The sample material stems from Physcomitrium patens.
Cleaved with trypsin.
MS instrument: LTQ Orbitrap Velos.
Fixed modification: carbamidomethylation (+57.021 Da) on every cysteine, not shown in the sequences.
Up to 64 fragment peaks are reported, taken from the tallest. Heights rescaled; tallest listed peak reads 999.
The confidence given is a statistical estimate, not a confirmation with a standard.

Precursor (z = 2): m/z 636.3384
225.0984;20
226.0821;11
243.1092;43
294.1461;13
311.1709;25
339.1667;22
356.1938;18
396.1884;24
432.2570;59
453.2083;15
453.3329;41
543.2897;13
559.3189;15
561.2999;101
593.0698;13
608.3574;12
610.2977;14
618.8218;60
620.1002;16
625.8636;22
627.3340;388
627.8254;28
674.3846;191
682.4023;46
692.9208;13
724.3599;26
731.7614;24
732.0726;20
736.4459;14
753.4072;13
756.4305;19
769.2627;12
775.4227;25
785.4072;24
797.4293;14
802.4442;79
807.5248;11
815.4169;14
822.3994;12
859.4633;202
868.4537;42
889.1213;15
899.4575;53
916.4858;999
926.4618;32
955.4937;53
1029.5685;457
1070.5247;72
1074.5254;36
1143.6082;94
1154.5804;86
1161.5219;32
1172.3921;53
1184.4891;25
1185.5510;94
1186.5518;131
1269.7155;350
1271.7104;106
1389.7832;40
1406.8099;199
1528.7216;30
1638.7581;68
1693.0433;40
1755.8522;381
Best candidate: QNIGGQLEGLSR, 99%
Chemical formula: C52H90N18O19; Precursor mass error: -0.6 ppm; Matched intensity: 54%; Bonds covered: 8 of 11; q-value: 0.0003; Protein's organism: Physcomitrium patens; Neutral mass: 1270.662 Da
Annotated peaks:
225.0984;20 "b2-18"
226.0821;11 "b2-17"
243.1092;43 "b2"
294.1461;13 "n/a"
311.1709;25 "n/a"
339.1667;22 "b3-17"
356.1938;18 "b3"
396.1884;24 "b4-17"
432.2570;59 "y4"
453.2083;15 "b5-17"
453.3329;41 "n/a"
543.2897;13 "y5-18"
559.3189;15 "n/a"
561.2999;101 "y5"
593.0698;13 "n/a"
608.3574;12 "n/a"
610.2977;14 "n/a"
618.8218;60 "n/a"
620.1002;16 "n/a"
625.8636;22 "n/a"
627.3340;388 "prec-18(2+)"
627.8254;28 "prec-17(2+)"
674.3846;191 "y6"
682.4023;46 "n/a"
692.9208;13 "n/a"
724.3599;26 "n/a"
731.7614;24 "n/a"
732.0726;20 "n/a"
736.4459;14 "n/a"
753.4072;13 "n/a"
756.4305;19 "n/a"
769.2627;12 "n/a"
775.4227;25 "n/a"
785.4072;24 "n/a"
797.4293;14 "n/a"
802.4442;79 "y7"
807.5248;11 "n/a"
815.4169;14 "n/a"
822.3994;12 "n/a"
859.4633;202 "y8"
868.4537;42 "n/a"
889.1213;15 "n/a"
899.4575;53 "y9-17"
916.4858;999 "y9"
926.4618;32 "n/a"
955.4937;53 "n/a"
1029.5685;457 "y10"
1070.5247;72 "n/a"
1074.5254;36 "n/a"
1143.6082;94 "y11"
1154.5804;86 "n/a"
1161.5219;32 "n/a"
1172.3921;53 "n/a"
1184.4891;25 "n/a"
1185.5510;94 "n/a"
1186.5518;131 "n/a"
1269.7155;350 "n/a"
1271.7104;106 "n/a"
1389.7832;40 "n/a"
1406.8099;199 "n/a"
1528.7216;30 "n/a"
1638.7581;68 "n/a"
1693.0433;40 "n/a"
1755.8522;381 "n/a"